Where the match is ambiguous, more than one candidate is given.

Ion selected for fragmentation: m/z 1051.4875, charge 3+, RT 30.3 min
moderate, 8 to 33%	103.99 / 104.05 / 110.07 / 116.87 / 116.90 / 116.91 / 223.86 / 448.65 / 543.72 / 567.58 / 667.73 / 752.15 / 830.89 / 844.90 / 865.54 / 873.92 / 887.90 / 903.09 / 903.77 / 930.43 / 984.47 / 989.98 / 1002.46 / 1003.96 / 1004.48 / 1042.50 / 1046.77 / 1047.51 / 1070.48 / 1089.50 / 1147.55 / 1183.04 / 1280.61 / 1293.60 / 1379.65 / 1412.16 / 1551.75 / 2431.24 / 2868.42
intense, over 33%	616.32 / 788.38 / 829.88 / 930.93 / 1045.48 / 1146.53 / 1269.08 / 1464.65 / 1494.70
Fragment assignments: [(616.32, "y_6"), (788.38, "y_8 +GD"), (1002.46, "y_10 +VD"), (1089.50, "y_11 +S"), (1146.53, "y_12 +G"), (1293.60, "y_13 +F"), (1464.65, "y_15 +GN"), (829.88, "y_17++ +GH"), (1070.48, "b_9"), (1280.61, "b_11 +PL"), (1379.65, "b_12 +V"), (1494.70, "b_13 +D"), (1551.75, "b_14 +G"), (844.90, "b_15++ +H"), (930.43, "b_17++ +GN"), (1003.96, "b_18++ +F"), (1183.04, "b_22++"), (1269.08, "b_24++ +GD"), (984.47, "y_10-H2O"), (1045.48, "precursor-H2O+++"), (104.05, "imm. M"), (110.07, "imm. H"), (930.93, "b_17++ isotope")]
Candidates, best first:
#1 MAQDFASRYPLVDGHGNFGSVDGDAPAAMR (90%)
Intensity explained: 62% | Cleavages seen: 12 of 29 | From protein: DNA gyrase subunit A (gyrA, A0A1M6D0Y0) | Residues whose order the peaks leave open: M1-Y9, P10-L11, G16-N17, V21-D22, G23-D24, A25-R30

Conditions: The sample analysed here came from Desulfofundulus sp. TPOSR. The sample: strain: TPOSR (DSM 110707); genome: GCF_011393055.1; material: cells; treatment: lactate (20 mM) as electron donor; time: mid-exponential phase. The digesting enzyme was trypsin. Instrument and fragmentation method: Orbitrap Exploris 480, HCD.